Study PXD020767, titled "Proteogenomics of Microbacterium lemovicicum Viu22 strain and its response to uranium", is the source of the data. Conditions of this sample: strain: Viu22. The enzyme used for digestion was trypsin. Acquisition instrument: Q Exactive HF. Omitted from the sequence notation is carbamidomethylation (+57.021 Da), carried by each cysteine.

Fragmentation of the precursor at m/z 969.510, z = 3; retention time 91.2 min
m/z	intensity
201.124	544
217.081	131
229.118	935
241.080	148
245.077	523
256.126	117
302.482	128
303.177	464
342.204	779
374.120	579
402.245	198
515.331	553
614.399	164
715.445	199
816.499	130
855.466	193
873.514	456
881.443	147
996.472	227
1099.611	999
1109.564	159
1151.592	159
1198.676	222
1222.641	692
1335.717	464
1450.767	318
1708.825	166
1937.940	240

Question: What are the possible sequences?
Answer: IDLLDERPQAAIDEEVEPGTTVLVQR
Match confidence: 98%

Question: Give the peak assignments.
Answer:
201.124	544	a2
217.081	131	DE-28 internal
229.118	935	b2
241.080	148	none
245.077	523	DE internal
256.126	117	none
302.482	128	none
303.177	464	y2
342.204	779	b3
374.120	579	DEE internal
402.245	198	y3
515.331	553	y4
614.399	164	y5
715.445	199	y6
816.499	130	y7
855.466	193	b7
873.514	456	y8
881.443	147	none
996.472	227	none
1099.611	999	y10
1109.564	159	none
1151.592	159	b10
1198.676	222	y11
1222.641	692	b11
1335.717	464	b12
1450.767	318	b13
1708.825	166	b15
1937.940	240	none